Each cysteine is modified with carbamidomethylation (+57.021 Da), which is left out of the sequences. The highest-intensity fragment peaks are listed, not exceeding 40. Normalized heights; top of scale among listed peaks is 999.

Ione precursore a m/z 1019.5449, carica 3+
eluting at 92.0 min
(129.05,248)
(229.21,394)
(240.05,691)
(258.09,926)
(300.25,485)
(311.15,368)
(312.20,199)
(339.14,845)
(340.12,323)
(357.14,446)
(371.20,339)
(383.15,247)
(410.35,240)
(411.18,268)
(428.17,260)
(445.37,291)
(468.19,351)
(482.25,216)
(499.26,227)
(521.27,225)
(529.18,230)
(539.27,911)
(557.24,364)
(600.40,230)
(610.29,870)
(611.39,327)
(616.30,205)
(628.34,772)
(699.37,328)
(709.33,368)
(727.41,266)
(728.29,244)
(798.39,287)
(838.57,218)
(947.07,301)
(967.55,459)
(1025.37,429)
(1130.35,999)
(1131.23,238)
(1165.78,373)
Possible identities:
#1 EQVEAAVAPLGVATALQAEQLGTGHAVAQAR (strong)
Calculated monoisotopic mass: 3055.6051 Da; Intensity explained: 67%; Bonds covered: 10 of 30; Protein: Bifunctional protein GlmU (glmU, A0ABU5LKS4); Protein positions: 59-89; Measured neutral mass: 3055.613 Da
Explained peaks:
m/z 240.05: b2-H2O
m/z 258.09: b2
m/z 339.14: b3-H2O
m/z 357.14: b3
m/z 428.17: y4-NH3
m/z 445.37: y4
m/z 468.19: b4-H2O
m/z 529.18: a5
m/z 539.27: b5-H2O
m/z 557.24: b5
m/z 610.29: b6-H2O
m/z 611.39: b6-H2O isotope
m/z 628.34: b6
m/z 709.33: b7-H2O
m/z 727.41: b7
m/z 798.39: b8
m/z 947.07: y19++
m/z 967.55: y10
m/z 1025.37: y21++
m/z 1130.35: y23++
m/z 1165.78: y24++

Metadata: Organisms in this study: Rhizobium sp. Leaf68 and Sphingomonas sp. Leaf257. Protease for the digest: trypsin. Note that the data were acquired on Orbitrap Fusion with HCD fragmentation. Fragment tolerance: 0.5 m/z.